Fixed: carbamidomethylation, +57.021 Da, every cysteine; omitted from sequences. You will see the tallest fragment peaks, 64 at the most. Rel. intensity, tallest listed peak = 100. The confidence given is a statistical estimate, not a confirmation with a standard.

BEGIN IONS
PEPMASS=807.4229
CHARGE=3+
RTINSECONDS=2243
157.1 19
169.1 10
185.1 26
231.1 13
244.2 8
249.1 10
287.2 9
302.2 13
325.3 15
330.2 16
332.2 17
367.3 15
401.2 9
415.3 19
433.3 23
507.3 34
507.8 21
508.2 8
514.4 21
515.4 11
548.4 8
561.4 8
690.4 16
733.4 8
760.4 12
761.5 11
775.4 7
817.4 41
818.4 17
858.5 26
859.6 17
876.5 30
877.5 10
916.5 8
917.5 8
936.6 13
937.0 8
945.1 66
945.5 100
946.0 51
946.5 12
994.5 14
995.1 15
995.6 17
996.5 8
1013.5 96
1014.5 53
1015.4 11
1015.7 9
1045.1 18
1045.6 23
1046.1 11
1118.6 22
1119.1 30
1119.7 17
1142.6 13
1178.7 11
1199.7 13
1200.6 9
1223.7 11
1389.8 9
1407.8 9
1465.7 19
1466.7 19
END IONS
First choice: LAFTVPNLVHESVPVGPDDTANK
Estimated confidence: confident
Lower-ranked matches: none
Molecular formula: C108H170N28O35; Theoretical neutral mass: 2419.2383 Da; Precursor error: +3.5 ppm; Matched intensity: 51%; Bonds covered: 9 of 22; Protein match: Serine--tRNA ligase (serS, A9A4V3); Location: 99-121; Taxon: Nitrosopumilus maritimus
Annotation: 157.1 is a2, 185.1 is b2, 244.2 is y2-NH3, 332.2 is y3 or b3, 415.3 is b4-H2O or y4-H2O, 433.3 is y4 or b4, 507.3 is y10 2+, 514.4 is b5-H2O, 548.4 is y5, 733.4 is y14 2+, 760.4 is y7, 817.4 is y8, 818.4 is y8 13C, 916.5 is y9, 937.0 is b18 2+, 945.1 is y18 2+, 994.5 is y19 2+ or b19 2+, 995.6 is y10-H2O, 1013.5 is y10, 1014.5 is y10 13C, 1045.1 is y20 2+ or b20 2+, 1118.6 is y21 2+, 1199.7 is y12, 1200.6 is y12 13C, 1389.8 is b13-H2O, 1407.8 is b13, 1465.7 is y14, 1466.7 is y14 13C

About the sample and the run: Sample source (organism): Nitrosopumilus maritimus SCM1. The digestion used trypsin. Data were collected on Orbitrap Fusion. Fragments were measured at unit resolution, so match them within 0.5 m/z.